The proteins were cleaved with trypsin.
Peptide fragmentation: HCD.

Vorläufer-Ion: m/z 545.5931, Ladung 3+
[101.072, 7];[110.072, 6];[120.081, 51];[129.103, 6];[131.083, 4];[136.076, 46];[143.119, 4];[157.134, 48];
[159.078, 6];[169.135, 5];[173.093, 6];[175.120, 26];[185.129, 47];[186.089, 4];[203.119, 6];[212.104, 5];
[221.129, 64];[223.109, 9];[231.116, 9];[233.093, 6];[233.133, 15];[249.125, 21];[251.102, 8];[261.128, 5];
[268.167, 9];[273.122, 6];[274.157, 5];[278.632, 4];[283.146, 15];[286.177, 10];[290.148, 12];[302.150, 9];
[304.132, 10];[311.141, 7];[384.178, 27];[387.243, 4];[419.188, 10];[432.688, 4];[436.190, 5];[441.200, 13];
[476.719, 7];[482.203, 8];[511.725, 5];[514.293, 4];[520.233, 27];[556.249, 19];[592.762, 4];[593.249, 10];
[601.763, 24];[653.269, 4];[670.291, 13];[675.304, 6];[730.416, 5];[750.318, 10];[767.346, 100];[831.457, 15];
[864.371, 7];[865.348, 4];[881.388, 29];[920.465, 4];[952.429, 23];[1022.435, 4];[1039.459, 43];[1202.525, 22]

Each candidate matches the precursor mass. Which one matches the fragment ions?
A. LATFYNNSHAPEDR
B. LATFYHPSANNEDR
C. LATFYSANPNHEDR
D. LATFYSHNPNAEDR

Choice C, LATFYSANPNHEDR. Matching the b and y ions to the spectrum gives 10 for A, 10 for B, 19 for C and 12 for D.

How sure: 99%
Matched peaks: immonium H (110.072); immonium F (120.081); int SA-CO (131.083); immonium Y (136.076); a2 (157.134); int SA (159.078); int AT (173.093); y1 (175.120); b2 (185.129); int AN (186.089); int NP (212.104); int TF-CO (221.129); int YS-CO (223.109); int TF-H2O (231.116); int YS-H2O (233.093); int TF (249.125); int YS (251.102); b3-H2O (268.167); y2-NH3 (273.122); y4++ (278.632); int FY-CO (283.146); b3 (286.177); y2 (290.148); int FY (311.141); y6++ (384.178); y3 (419.188); y7-NH3++ (432.688); y7++ (441.200); y8++ (476.719); y9-NH3++ (511.725); y9++ (520.233); y4 (556.249); y10-H2O++ (592.762); y10-NH3++ (593.249); y10++ (601.763); y5-NH3 (653.269); y5 (670.291); y11++ (675.304); y6-NH3 (750.318); y6 (767.346); y7-NH3 (864.371); y7 (881.388); y8 (952.429); y9-NH3 (1022.435); y9 (1039.459); y10 (1202.525)